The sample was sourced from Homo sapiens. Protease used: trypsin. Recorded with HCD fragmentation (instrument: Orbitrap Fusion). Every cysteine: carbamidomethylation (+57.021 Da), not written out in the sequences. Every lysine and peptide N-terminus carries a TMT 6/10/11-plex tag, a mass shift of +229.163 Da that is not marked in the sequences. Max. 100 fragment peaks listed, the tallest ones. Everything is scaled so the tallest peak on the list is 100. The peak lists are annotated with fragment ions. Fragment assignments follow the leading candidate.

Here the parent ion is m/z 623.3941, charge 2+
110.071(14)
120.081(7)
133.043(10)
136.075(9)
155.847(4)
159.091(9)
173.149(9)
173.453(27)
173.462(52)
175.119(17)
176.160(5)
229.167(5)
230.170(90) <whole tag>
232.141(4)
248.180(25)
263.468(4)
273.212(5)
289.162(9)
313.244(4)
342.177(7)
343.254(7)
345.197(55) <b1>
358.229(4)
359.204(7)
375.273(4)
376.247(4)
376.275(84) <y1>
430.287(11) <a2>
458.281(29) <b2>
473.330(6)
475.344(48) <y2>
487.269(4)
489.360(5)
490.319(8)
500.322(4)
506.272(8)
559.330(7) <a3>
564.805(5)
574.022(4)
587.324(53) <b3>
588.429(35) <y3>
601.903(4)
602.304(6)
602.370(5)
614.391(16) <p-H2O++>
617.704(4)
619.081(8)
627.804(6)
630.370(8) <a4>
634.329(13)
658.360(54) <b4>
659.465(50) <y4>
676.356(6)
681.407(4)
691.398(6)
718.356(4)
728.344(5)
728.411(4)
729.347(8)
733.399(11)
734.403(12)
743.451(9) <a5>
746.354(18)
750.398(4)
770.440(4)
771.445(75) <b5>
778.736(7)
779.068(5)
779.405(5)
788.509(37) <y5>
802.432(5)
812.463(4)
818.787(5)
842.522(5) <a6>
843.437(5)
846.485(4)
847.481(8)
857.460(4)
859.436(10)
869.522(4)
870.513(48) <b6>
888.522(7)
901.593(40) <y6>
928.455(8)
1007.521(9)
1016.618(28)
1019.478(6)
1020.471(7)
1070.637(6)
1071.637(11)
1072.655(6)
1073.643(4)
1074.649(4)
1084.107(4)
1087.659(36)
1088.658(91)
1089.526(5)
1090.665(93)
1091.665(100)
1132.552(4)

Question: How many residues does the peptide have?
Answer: 7 residues in total.

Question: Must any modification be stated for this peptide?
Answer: None to report.

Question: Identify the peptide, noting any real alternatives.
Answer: DLEALVK 99%

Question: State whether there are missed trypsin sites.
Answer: None present.

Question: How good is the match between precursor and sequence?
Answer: We calculate m/z 623.3946, so the error is -0.8 ppm.

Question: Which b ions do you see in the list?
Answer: b1, b2, b3, b4, b5 and b6.